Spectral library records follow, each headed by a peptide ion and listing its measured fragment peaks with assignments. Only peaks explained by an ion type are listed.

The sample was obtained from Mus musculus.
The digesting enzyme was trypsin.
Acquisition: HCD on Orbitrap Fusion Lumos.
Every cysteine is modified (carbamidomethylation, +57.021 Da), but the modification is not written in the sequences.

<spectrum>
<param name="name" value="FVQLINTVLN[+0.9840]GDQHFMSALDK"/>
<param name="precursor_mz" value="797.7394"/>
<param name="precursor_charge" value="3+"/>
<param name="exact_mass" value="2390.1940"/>
<mzs>120.080 147.113 219.149 247.143 262.139 315.166 341.217 375.203 488.284 682.302 738.841 739.345 788.384 811.407 895.920 952.465 1363.596 1476.678</mzs>
<intensities>64 19 87 41 36 21 25 100 28 44 26 42 17 19 28 26 59 29</intensities>
<label>"Imm-F" "y(1)" "a(2)" "b(2)" "y(2)" "int NTV" "int VQL" "b(3)" "b(4)" "y(12)^2" "y(13)^2" "y(13)^2 13C" "y(14)^2" "y(7)" "y(16)^2" "y(17)^2" "y(12)" "y(13)"</label>
</spectrum>
Est. probability: 85%
Not ruled out: FVQLINTVLNGDQ[+0.9840]HFMSALDK [15%]

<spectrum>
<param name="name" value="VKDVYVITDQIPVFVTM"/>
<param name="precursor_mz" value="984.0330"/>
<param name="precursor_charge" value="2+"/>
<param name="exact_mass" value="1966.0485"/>
<mzs>120.080 136.075 150.058 251.105 343.200 344.197 345.139 348.192 425.248 443.265 458.226 477.231 544.313 605.331 675.358 693.365 704.395 817.487 900.506 1033.557 1161.630 1274.698 1275.703</mzs>
<intensities>21 15 19 100 20 70 40 21 12 44 30 15 37 23 13 59 31 28 19 13 18 56 59</intensities>
<label>"Imm-F" "Imm-Y" "y(1)" "y(2)" "b(3)" "int PVF" "int TDQ" "int FVT" "b(4)-NH3" "int PVFV" "int ITDQ" "int DVYV" "int PVFVT" "b(5)" "y(6)-H2O" "y(6)" "b(6)" "b(7)" "b(8)-H2O" "b(9)" "b(10)" "b(11)" "b(11) 13C"</label>
</spectrum>
Est. probability: 99%

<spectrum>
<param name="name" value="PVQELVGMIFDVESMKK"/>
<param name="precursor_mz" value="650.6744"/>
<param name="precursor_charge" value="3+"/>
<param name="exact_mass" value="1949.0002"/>
<mzs>120.080 129.101 147.112 169.133 197.128 215.140 243.132 258.109 260.144 263.102 275.205 325.187 371.191 454.232 492.245 493.280 548.785 567.314 622.325 666.386 721.390 723.405 836.423 854.446 868.942 967.531 983.491 1096.570 1284.642</mzs>
<intensities>44 24 9 51 20 8 9 11 9 9 13 20 19 28 21 21 11 40 32 19 32 69 64 28 16 11 100 33 30</intensities>
<label>"Imm-F" "y(1)-H2O" "y(1)" "a(2)" "b(2)" "int EL-CO" "int EL" "int QE" "int MK" "int FD" "y(2)" "b(3)" "int QEL" "b(4)" "y(8)^2" "y(4)" "y(9)^2" "b(5)" "y(5)" "b(6)" "y(6)" "b(7)" "y(7)" "b(8)" "y(15)-NH3^2" "b(9)" "y(8)" "y(9)" "y(11)"</label>
</spectrum>
Est. probability: 99%